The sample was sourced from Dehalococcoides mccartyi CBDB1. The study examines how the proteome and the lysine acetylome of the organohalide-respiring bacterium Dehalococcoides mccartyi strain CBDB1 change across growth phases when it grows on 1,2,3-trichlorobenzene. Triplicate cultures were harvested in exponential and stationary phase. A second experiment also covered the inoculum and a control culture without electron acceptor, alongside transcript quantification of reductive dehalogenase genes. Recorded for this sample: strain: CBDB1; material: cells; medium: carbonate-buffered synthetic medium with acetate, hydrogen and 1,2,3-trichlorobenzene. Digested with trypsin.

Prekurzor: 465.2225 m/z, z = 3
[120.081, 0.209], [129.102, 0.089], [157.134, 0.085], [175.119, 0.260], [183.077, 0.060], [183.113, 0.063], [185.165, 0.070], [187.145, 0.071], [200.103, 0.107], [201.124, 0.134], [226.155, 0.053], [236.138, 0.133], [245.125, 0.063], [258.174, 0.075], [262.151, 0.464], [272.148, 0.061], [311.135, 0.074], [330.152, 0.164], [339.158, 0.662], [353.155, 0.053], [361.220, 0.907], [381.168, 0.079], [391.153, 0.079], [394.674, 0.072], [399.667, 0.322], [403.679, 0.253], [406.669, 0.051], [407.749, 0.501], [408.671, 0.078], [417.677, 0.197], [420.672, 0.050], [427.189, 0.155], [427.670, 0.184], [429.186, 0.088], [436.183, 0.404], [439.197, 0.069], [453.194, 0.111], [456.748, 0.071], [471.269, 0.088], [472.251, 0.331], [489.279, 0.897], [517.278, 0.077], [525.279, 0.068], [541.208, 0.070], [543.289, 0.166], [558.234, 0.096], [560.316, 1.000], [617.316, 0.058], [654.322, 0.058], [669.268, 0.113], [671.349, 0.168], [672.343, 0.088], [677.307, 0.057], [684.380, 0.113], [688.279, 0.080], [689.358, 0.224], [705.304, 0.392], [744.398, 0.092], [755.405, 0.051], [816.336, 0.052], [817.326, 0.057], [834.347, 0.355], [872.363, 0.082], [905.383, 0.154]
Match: C(+57.02)PKDGFEAQVSR
Assignment confidence: almost certain
Modified residues: carbamidomethylation on C1; Monoisotopic mass: 1392.6456 Da; Precursor mass error: +0.1 ppm; Backbone bonds with an ion: 8 of 11; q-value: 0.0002; Protein: Uncharacterized protein (cbdbA982, A0A916KML8); Protein's organism: Dehalococcoides mccartyi; Stretches of unproven order: P2-G5
Annotated peaks: 175.119 y1+ +R, 262.151 y2+ +S, 361.220 y3+ +V, 489.279 y4+ +Q, 560.316 y5+ +A, 689.358 y6+ +E, 617.316 y11++, 558.234 b5+, 705.304 b6+ +F, 353.155 b6++, 834.347 b7+ +E, 417.677 b7++, 905.383 b8+ +A, 453.194 b8++, 245.125 y2-NH3+, 471.269 y4-H2O+, 472.251 y4-NH3+, 236.138 y4-H2O++, 543.289 y5-NH3+, 272.148 y5-NH3++, 671.349 y6-H2O+, 541.208 b5-NH3+, 688.279 b6-NH3+, 816.336 b7-H2O+, 817.326 b7-NH3+, 408.671 b7-H2O++, 677.307 a6+, 200.103 internal-AQ, 226.155 internal-PK, 120.081 F immonium